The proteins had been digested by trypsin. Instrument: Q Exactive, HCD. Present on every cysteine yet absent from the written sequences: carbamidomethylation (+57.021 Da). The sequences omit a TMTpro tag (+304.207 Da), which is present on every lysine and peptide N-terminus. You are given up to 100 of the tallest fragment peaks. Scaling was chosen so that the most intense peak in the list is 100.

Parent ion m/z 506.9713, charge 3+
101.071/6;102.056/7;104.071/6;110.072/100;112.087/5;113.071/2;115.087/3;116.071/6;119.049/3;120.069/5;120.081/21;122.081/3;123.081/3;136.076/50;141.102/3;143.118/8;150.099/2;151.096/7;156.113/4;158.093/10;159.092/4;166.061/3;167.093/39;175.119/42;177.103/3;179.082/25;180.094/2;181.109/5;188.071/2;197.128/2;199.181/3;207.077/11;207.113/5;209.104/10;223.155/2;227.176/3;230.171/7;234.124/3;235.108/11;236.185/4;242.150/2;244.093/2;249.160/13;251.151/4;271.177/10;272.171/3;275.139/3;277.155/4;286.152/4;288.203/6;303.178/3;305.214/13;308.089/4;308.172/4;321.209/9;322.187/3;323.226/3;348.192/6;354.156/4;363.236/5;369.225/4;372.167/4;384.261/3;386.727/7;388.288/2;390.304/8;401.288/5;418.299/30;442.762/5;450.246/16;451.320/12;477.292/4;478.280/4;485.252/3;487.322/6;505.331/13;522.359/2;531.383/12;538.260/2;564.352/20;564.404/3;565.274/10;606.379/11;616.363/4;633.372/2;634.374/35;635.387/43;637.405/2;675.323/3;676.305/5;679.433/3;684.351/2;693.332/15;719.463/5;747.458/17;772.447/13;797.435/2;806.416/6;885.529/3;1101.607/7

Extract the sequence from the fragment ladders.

Precursor at m/z 506.9713 and 3+, hence neutral mass 1517.892 Da.

From a start of water plus a proton (19.018), the y ions read from the C-terminal end:
y1 175.119: +156.101 = R
y2 288.203: +113.084 = L/I
y3 401.288: +113.085 = L/I
y4 564.352: +163.064 = Y
y5 635.387: +71.035 = A
y6 772.447: +137.060 = H
y7 885.529: +113.082 = L/I
y9 1101.607: +216.078 = a gap that may be D + T, or E + S (this step gives no order)
Mass difference, last y ion to MH+: 417.29 = L/I with the terminal +304.21

b ions in order from the N-terminus, measured from a proton (1.007):
b1 418.299: +417.292 = L/I with the terminal +304.21
b2 505.331: +87.032 = S
b3 634.374: +129.043 = E
b4 747.458: +113.084 = L/I

Sequence matched: LSELHAYILR (theoretical mass 1517.889 Da). The ladders do not distinguish L from I.

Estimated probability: 99%
Fragment annotation: 102.056 [imm. E], 110.072 [imm. H], 112.087 [imm. R-NH3], 136.076 [imm. Y], 158.093 [y1-NH3], 175.119 [y1], 181.109 [HA-CO internal], 199.181 [IL-CO internal], 207.113 [AY-CO internal], 209.104 [HA internal], 223.155 [LH-CO internal], 227.176 [IL internal], 235.108 [AY internal], 249.160 [YI-CO internal], 251.151 [LH internal], 271.177 [y2-NH3], 277.155 [YI internal], 288.203 [y2], 305.214 [intact tag], 322.187 [LHA internal], 348.192 [AYI internal], 372.167 [HAY internal], 384.261 [y3-NH3], 386.727 [y6(2+)], 390.304 [a1], 401.288 [y3], 418.299 [b1], 442.762 [b5(2+)], 478.280 [b6(2+)], 485.252 [LHAY internal], 487.322 [b2-H2O], 505.331 [b2], 564.352 [y4], 606.379 [a3], 634.374 [b3], 635.387 [y5], 719.463 [a4], 747.458 [b4], 772.447 [y6], 885.529 [y7], 1101.607 [y9]